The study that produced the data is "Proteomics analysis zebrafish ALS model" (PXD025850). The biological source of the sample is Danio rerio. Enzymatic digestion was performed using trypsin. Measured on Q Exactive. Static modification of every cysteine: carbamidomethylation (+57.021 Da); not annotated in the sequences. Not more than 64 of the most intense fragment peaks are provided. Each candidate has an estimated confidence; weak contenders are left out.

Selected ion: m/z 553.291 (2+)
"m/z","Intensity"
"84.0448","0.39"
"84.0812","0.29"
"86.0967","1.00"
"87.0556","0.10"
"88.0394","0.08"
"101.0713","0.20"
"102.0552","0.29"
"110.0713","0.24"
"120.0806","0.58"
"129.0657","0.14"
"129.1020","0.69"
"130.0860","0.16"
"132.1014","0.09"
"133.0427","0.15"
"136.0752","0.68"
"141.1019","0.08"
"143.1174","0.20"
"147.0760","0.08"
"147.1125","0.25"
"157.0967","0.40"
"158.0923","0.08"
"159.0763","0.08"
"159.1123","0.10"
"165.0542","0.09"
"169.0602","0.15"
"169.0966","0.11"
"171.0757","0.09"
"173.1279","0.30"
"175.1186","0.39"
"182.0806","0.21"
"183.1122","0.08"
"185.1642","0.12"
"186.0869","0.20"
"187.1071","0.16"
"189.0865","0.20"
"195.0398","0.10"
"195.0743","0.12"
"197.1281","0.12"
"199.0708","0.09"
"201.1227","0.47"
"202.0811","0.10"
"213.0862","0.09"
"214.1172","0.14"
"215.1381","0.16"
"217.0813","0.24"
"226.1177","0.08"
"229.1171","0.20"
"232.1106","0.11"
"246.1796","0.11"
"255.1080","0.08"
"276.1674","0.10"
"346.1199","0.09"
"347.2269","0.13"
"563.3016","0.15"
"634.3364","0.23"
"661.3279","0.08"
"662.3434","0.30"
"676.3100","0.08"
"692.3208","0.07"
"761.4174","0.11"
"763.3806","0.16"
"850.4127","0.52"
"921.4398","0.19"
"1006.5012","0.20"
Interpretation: VGVSEASETVK (confidence 99%)
PTMs: none; Theoretical neutral mass: 1104.5663 Da; Matched intensity: 30%; Cleavages seen: 9 of 10; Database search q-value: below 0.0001; Species: Danio rerio; Neutral mass: 1104.567 Da
Matched peaks: 84.0448 is imm. E-H2O; 84.0812 is imm. K-NH3; 102.0552 is imm. E; 129.1020 is a2; 130.0860 is y1-NH3; 147.1125 is y1; 157.0967 is b2; 246.1796 is y2; 347.2269 is y3; 563.3016 is y5; 634.3364 is y6; 763.3806 is y7; 850.4127 is y8; 1006.5012 is y10